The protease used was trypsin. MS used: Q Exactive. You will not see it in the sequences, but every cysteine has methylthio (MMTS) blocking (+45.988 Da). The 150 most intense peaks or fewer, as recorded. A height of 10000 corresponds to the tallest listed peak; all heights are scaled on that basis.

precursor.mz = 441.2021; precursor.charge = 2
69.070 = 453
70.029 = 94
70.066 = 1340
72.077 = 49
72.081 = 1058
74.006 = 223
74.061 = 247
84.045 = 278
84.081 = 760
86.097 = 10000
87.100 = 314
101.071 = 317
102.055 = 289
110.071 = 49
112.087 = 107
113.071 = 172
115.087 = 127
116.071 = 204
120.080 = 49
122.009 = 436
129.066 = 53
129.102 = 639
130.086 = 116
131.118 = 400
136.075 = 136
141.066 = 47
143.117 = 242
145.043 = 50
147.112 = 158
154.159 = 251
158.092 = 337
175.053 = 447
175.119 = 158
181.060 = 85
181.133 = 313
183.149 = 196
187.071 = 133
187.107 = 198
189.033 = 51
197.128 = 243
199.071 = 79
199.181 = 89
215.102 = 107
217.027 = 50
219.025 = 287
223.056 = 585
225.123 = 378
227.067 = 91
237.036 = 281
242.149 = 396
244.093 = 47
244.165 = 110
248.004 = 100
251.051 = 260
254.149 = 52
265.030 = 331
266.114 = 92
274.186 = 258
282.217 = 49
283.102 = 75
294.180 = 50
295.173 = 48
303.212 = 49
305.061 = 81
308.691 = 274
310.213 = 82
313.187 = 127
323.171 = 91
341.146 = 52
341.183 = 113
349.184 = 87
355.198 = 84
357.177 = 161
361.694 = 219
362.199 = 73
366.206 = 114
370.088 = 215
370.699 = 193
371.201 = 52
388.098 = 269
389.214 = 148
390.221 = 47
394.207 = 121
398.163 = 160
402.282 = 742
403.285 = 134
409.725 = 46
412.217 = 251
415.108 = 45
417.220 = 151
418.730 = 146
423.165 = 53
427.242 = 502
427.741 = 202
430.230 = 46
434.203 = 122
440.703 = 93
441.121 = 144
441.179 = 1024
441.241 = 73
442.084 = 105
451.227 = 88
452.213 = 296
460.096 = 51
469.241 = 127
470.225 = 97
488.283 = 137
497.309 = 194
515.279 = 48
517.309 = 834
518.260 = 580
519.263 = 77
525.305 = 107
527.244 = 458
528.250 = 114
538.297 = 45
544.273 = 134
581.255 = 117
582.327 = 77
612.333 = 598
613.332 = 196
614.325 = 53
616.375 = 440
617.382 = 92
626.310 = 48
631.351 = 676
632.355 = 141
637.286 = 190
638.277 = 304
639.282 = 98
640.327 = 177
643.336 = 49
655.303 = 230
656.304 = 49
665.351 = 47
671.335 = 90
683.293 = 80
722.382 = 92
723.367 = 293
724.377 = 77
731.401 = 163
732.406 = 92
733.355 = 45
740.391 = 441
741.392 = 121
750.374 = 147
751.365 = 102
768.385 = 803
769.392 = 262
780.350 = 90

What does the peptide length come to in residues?
7 residues.

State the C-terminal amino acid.
R, arginine.

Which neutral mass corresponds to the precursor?
The m/z less the proton mass (1.00728), all multiplied by 2, is 880.390 Da.

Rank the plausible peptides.
TCLTNQR - 90%

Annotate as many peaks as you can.
- 175.12: y1
- 417.22: y3
- 631.35: y5
- 780.35: y6
- 251.05: b2
- 158.09: y1-NH3
- 614.33: y5-NH3
- 74.06: a1
- 223.06: a2
- 84.05: imm(Q-NH3)
- 86.10: imm(L/I)
- 101.07: imm(Q)
- 112.09: imm(R-NH3)
- 87.10: imm(L/I) 13C
- 632.36: y5 13C

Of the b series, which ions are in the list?
b2.

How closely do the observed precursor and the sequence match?
Calculated m/z: 441.2020; error: +0.2 ppm.

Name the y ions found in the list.
y1, y3, y5 and y6.

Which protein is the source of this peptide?
Carbonic anhydrase (NCE103, P53615), residues 120 to 126.